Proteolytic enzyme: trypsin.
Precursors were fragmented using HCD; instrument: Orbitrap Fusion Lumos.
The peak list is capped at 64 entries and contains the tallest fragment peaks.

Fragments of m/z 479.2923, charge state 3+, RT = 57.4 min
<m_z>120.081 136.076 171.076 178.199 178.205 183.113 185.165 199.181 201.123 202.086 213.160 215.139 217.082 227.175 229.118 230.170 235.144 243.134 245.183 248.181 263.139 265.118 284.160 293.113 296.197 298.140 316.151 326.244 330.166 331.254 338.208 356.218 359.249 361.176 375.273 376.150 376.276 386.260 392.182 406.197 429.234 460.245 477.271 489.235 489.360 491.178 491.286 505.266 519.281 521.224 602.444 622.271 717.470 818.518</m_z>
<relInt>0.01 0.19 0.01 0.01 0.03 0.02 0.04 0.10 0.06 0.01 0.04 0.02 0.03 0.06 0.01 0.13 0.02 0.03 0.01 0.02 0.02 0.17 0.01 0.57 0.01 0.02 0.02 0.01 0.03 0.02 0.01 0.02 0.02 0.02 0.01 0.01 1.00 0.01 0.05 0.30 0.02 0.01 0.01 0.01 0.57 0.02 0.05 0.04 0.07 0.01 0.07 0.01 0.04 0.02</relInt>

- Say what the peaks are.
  {"y1+ +K(tmt)": 376.276, "y2+ +L": 489.360, "y2++": 245.183, "y3+ +L": 602.444, "y4+ +D": 717.470, "y5+ +T": 818.518, "b2+ +YE": 293.113, "b3+ +I": 406.197, "b4+ +I": 519.281, "y1-NH3+": 359.249, "a2+": 265.118, "a4+": 491.286, "int. VT-H2O": 183.113, "int. IV-CO": 185.165, "int. II-CO": 199.181, "int. VT": 201.123, "int. IV": 213.160, "int. EI-CO": 215.139, "int. TD": 217.082, "int. II": 227.175, "int. DL": 229.118, "int. EI": 243.134, "int. VTD-H2O": 298.140, "int. VTD": 316.151, "int. IIV": 326.244, "int. TDL": 330.166, "int. EII-H2O": 338.208, "int. EII": 356.218, "int. IVTD": 429.234, "Imm-Y": 136.076, "tag ion": 230.170}

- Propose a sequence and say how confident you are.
  YEIIVTDLLK(tmt) (99%)

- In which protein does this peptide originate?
  UDP-glucuronosyltransferase (Ugt1a6b, K9J7B2), residues 229 to 238.

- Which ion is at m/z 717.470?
  m/z 717.470 corresponds to y4+, i.e. the last 4 residues (DLLK), charge 1+.

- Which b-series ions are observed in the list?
  b2, b3 and b4.

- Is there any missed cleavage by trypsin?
  No missed sites.